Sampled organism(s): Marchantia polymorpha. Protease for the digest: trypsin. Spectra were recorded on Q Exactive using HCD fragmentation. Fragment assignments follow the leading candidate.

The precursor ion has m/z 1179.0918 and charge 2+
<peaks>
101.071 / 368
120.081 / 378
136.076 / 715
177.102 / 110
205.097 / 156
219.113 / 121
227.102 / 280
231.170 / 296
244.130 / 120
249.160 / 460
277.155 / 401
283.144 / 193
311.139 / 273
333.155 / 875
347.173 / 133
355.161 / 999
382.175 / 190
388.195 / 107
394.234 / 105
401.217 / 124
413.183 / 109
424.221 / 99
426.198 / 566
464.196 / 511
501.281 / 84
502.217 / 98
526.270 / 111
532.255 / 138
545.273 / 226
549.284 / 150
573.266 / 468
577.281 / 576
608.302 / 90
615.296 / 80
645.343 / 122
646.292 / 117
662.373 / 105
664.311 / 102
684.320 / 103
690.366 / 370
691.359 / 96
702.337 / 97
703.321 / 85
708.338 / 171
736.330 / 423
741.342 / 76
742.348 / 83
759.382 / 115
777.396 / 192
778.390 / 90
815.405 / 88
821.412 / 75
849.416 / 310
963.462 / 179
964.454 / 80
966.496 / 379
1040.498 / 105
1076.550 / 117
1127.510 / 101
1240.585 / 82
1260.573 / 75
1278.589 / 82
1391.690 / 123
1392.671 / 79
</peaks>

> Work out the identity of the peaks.
231.17 = y2+ +LV | 394.23 = y3+ +Y | 966.50 = y8+ | 205.10 = b2+ +GF | 333.16 = b3+ +Q | 464.20 = b4+ +M | 577.28 = b5+ +I | 690.37 = b6+ +L | 777.40 = b7+ +S | 963.46 = b9+ +GE | 1076.55 = b10+ +L | 1391.69 = b13+ +DSL | 759.38 = b7-H2O+ | 177.10 = a2+ | 549.28 = a5+ | 662.37 = a6+ | 347.17 = internal QAF | 355.16 = internal PEQ | 382.18 = internal AFY | 424.22 = internal FYL | 426.20 = internal PEQA | 573.27 = internal PEQAF | 736.33 = internal PEQAFY | 101.07 = Imm-Q | 120.08 = Imm-F | 136.08 = Imm-Y

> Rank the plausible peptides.
GFQMILSGELDSLPEQAFYLV
How sure: firm

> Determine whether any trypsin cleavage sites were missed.
No.

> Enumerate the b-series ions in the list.
b2, b3, b4, b5, b6, b7, b9, b10 and b13.

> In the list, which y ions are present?
y2, y3 and y8.

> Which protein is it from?
ATP synthase subunit beta, chloroplastic (atpB, P06284), residues 455 to 475.